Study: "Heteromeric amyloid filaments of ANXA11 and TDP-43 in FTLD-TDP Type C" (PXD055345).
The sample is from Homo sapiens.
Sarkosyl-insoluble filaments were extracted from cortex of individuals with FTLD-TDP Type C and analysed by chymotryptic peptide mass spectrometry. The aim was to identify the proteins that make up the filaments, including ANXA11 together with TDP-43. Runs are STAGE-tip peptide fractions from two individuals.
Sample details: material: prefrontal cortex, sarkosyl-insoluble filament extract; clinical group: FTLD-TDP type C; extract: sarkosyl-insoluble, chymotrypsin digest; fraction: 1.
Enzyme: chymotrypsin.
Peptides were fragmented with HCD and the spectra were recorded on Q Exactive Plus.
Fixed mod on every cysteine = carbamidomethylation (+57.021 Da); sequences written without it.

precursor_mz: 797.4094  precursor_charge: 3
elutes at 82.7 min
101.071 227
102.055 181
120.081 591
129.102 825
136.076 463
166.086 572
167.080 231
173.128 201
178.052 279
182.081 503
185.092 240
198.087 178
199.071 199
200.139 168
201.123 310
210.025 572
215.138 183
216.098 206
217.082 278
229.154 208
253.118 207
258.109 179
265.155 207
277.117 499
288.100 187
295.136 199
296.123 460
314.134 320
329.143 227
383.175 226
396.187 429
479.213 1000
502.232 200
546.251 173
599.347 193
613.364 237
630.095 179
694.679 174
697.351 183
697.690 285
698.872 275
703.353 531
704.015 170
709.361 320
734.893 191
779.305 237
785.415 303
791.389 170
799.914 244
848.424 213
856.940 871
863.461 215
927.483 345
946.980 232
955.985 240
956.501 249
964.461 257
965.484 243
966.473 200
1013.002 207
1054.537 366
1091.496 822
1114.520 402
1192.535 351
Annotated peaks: y1 = 166.09 | y2 = 265.16 | b5 = 613.36 | b7 = 785.42 | b9 = 927.48 | b13++ = 698.87 | b15++ = 799.91 | b16++ = 856.94 | b18++ = 955.99 | b19++ = 1013.00 | b16-NH3++ = 848.42 | b18-H2O++ = 946.98 | b20-H2O++ = 1054.54 | p-H2O+++ = 791.39 | int. DAA = 258.11 | imm Q = 101.07 | imm E = 102.06 | imm F = 120.08
Sequence: TERLIGDAAKNQVAMNPTNTVF, 0.90
Modifications: none
Molecular formula: C102H168N30O34S
Matched intensity: 28%
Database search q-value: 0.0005
Precursor neutral mass: 2389.206 Da
Specificity: one end was not made by the enzyme